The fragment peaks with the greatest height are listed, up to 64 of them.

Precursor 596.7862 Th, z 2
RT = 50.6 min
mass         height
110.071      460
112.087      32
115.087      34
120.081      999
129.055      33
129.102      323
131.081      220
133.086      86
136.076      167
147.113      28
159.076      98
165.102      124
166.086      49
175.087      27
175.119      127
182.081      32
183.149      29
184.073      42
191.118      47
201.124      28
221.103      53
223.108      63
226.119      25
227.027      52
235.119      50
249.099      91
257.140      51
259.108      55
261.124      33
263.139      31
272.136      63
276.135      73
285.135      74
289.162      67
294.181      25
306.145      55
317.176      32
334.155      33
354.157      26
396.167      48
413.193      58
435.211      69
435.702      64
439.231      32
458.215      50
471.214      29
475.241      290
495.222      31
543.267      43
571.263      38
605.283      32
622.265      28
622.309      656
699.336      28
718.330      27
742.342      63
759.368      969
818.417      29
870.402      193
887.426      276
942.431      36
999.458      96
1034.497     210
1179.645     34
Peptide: SAFQHFWNR, probability 99%
Theoretical neutral mass: 1191.5574 Da | Bonds covered: 7 of 8 | Taxon: Homo sapiens | Neutral mass: 1191.558 Da | Residues the ladder does not order: S1-A2
Ion assignments: {"imm(H)": 110.071, "imm(R-NH3)": 112.087, "imm(F)": 120.081, "a2": 131.081, "b2": 159.076, "y1": 175.119, "HF-CO internal": 257.140, "y2-NH3": 272.136, "FQ internal": 276.135, "HF internal": 285.135, "y2": 289.162, "b3": 306.145, "FW internal": 334.155, "FQH internal": 413.193, "y6-NH3 2+": 435.702, "y3-NH3": 458.215, "HFW internal": 471.214, "y3": 475.241, "a5": 543.267, "b5": 571.263, "y4-NH3": 605.283, "y4": 622.309, "b6": 718.330, "y5-NH3": 742.342, "y5": 759.368, "y6-NH3": 870.402, "y6": 887.426, "y7": 1034.497}

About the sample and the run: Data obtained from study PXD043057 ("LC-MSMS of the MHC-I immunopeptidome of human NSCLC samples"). The sample analysed here came from Homo sapiens. Conditions of this sample: material: lung tumor tissue; clinical group: non-small cell lung carcinoma; extract: MHC class I immunoprecipitation (W6/32), eluted peptides. Measurement was carried out with no protease digestion. The data come from orbitrap.